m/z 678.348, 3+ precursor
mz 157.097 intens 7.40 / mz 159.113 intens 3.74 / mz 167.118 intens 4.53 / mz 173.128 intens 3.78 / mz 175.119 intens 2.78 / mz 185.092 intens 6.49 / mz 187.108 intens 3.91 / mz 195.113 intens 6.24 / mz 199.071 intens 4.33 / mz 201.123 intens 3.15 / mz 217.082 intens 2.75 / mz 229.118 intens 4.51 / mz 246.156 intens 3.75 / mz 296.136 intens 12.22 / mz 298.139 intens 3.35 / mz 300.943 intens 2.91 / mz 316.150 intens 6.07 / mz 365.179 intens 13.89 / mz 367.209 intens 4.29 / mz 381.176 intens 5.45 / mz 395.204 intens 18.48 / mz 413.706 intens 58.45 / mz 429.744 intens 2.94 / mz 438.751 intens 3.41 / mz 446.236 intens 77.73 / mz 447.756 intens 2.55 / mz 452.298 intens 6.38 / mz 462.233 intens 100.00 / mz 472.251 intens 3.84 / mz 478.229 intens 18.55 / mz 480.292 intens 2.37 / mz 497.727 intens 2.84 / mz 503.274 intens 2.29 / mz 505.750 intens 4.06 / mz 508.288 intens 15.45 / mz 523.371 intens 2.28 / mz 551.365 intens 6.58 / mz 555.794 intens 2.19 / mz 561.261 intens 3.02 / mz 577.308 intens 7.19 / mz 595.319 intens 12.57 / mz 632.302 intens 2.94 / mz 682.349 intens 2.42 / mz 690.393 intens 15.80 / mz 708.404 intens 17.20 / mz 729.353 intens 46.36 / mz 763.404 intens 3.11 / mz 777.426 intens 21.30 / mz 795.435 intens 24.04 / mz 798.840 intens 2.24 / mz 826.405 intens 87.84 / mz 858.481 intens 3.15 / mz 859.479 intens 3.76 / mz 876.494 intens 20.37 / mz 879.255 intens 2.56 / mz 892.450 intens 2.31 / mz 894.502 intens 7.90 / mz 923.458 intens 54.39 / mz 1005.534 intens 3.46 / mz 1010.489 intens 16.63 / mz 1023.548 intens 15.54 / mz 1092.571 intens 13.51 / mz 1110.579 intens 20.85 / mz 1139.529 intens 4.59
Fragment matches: int SP-CO 157.10; int SV-CO 159.11; int PP-CO 167.12; int IS-CO 173.13; y1 175.12; int SP 185.09; int SV 187.11; int PP 195.11; int ES-H2O 199.07; int IS 201.12; int ES 217.08; int VE 229.12; b3 296.14; int SVE-H2O 298.14; int SVE 316.15; y7²⁺ 365.18; a4 367.21; int PPAD 381.18; b4 395.20; y8²⁺ 413.71; b9-H2O²⁺ 438.75; y4 446.24; b9²⁺ 447.76; y9²⁺ 462.23; int PPPAD 478.23; a5 480.29; b10-H2O²⁺ 503.27; y10²⁺ 505.75; b5 508.29; b11²⁺ 555.79; y5 561.26; b6-H2O 577.31; b6 595.32; y6 632.30; b7-H2O 690.39; b7 708.40; y7 729.35; b8-H2O 777.43; b8 795.44; y8 826.41; b9-H2O 876.49; b9 894.50; y9 923.46; b10-H2O 1005.53; y10 1010.49; b10 1023.55; b11-H2O 1092.57; b11 1110.58; y11 1139.53
Match: GTHVISLSVESPPPADPSSR
ID confidence: 99%
Mods: none | Formula: C87H141N25O31 | Share of listed intensity explained: 94% | Cleavages seen: 15 of 19 | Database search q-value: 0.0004 | Order not shown by the fragments: G1-H3, P17-S19

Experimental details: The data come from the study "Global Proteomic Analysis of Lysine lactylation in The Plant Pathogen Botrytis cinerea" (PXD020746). Recorded for this sample: organism: Botrytis cinerea; strain: B05.10; material: mycelium; genotype: wild type; medium: YEPD; extract: anti-lactyllysine enriched tryptic peptides. Proteolysis: trypsin. Acquired on Q Exactive HF with HCD.